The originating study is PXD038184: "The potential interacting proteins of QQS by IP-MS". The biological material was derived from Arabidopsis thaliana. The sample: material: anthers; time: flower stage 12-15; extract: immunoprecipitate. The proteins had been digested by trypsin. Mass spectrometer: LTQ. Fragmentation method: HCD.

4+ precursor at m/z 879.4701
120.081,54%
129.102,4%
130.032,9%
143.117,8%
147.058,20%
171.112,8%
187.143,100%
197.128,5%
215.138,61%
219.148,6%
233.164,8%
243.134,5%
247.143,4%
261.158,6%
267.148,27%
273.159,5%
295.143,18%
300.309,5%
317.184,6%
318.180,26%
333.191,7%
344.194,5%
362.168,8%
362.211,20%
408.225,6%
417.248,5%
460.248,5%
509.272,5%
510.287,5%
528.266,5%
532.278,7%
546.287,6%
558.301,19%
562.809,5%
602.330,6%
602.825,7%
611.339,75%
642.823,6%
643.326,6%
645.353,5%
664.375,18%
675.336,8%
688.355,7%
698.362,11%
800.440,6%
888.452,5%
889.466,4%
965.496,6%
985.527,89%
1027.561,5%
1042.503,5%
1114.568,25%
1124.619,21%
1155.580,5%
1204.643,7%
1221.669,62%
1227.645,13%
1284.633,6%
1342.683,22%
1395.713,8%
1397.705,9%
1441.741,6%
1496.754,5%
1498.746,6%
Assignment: TLFFLSDDSTLRPVAIELTC(pam)PPNINKPQWK
Probability correct: 40%
Alternatives: other, 60%
Annotation: imm. F at 120.081, y1-H2O at 129.102, int VA-CO at 143.117, int VA at 171.112, a2 at 187.143, b2-H2O at 197.128, b2 at 215.138, int LF-CO at 233.164, int IE at 243.134, int LF at 261.158, int FF-CO at 267.148, int FF at 295.143, y2 at 333.191, b3-H2O at 344.194, int LFF at 408.225, b4 at 509.272, int PVAIE at 510.287, y4 at 558.301, y9++ at 562.809, y10-NH3++ at 602.825, y10++ at 611.339, int PPNINK at 664.375, y11++ at 698.362, y6 at 800.440, y8 at 1027.561, y9 at 1124.619, y10-NH3 at 1204.643, y10 at 1221.669, y11 at 1395.713, y12 at 1496.754